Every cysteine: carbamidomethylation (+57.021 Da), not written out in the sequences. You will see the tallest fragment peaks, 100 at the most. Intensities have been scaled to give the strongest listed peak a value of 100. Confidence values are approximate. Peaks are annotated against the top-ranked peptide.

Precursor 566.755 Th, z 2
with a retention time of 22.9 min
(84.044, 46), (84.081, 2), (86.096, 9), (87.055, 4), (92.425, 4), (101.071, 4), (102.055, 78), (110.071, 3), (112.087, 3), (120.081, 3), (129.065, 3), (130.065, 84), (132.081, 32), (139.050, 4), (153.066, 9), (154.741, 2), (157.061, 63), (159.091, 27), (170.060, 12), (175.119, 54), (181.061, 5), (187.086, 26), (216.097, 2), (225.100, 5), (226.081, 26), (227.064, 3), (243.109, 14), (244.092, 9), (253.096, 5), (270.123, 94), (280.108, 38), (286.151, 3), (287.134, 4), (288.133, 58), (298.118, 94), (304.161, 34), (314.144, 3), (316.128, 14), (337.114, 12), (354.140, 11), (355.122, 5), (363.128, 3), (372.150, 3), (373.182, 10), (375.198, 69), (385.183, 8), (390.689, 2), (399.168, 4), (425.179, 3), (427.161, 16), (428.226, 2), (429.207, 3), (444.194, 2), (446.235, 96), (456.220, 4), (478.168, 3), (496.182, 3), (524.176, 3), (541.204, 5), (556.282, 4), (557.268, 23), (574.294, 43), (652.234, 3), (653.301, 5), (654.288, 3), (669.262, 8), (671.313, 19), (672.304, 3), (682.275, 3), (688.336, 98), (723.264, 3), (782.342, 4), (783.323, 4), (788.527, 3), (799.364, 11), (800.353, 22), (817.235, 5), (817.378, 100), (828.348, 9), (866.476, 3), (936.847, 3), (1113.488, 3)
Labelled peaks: y1 (175.119), y2 (304.161), y3 (375.198), y4 (446.235), y5 (574.294), y6 (688.336), y7 (817.378), b2 (316.128), y2-H2O (286.151), y2-NH3 (287.134), y4-H2O (428.226), y4-NH3 (429.207), y5-H2O (556.282), y5-NH3 (557.268), y6-NH3 (671.313), y7-H2O (799.364), y7-NH3 (800.353), b2-H2O (298.118), b3-H2O (427.161), b4-H2O (541.204), b5-H2O (669.262), a1 (102.055), a2 (288.133), int. EN-CO (216.097), int. EN-H2O (226.081), int. NQ (243.109), int. EN (244.092), int. NQA (314.144), int. ENQ-H2O (354.140), int. ENQ (372.150), int. NQAA (385.183), Imm-E-H2O (84.044), Imm-N (87.055), Imm-Q (101.071), Imm-R-NH3 (112.087), Imm-W (159.091)
Peptide call: EWENQAAER
Reliability: very strong
PTMs: none
Chemical formula: C47H69N15O18
Intensity explained: 67%
Bond coverage: 7 of 8
Observed mass: 1131.495 Da
Order taken from the database: E1-W2

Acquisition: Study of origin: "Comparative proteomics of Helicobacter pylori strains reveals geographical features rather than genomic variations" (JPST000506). Experimental condition: organism: Helicobacter pylori. The digest was prepared with trypsin.